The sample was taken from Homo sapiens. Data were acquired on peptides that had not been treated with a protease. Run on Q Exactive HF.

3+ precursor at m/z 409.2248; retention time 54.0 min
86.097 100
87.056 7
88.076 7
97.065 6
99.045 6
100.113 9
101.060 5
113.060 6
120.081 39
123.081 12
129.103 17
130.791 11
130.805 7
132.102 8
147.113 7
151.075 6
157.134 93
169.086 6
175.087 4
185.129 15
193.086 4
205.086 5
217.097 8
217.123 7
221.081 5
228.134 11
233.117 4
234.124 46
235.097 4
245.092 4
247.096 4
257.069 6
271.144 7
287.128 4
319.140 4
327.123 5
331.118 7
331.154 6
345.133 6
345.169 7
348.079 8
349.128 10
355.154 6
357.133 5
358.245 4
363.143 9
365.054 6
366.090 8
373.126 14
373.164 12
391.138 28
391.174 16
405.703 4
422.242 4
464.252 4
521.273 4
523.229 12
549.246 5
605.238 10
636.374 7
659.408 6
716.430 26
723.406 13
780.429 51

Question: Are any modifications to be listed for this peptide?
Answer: Yes. To be listed: oxidation on M9.

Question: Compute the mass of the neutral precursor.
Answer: The expression (m/z − 1.00728) × 3 evaluates to 1224.653 Da.

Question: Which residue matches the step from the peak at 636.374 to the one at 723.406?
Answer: It works out to 87.032, which fits serine (S) (residue mass 87.032).

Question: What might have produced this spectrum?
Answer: ALNFGSTLM(ox)KK, 99%

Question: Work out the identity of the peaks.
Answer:
  86.097 imm. L/I
  87.056 imm. N
  120.081 imm. F
  129.103 y1-H2O
  147.113 y1
  157.134 a2
  185.129 b2
  228.134 int. LN
  319.140 int. NFG
  358.245 y3-CH4SO
  422.242 y3
  464.252 y8²⁺
  521.273 y9²⁺
  636.374 y5
  659.408 y6-CH4SO
  716.430 y7-CH4SO
  723.406 y6
  780.429 y7

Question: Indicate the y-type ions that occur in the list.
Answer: y1, y3, y5, y6, y7, y8 and y9.

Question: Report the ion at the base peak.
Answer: m/z 86.097 is identified as imm. L/I, representing the immonium ion of leucine or isoleucine.

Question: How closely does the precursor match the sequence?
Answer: Compared with the calculated m/z (409.2252), the error amounts to -0.9 ppm.

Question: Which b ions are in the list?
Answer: b2.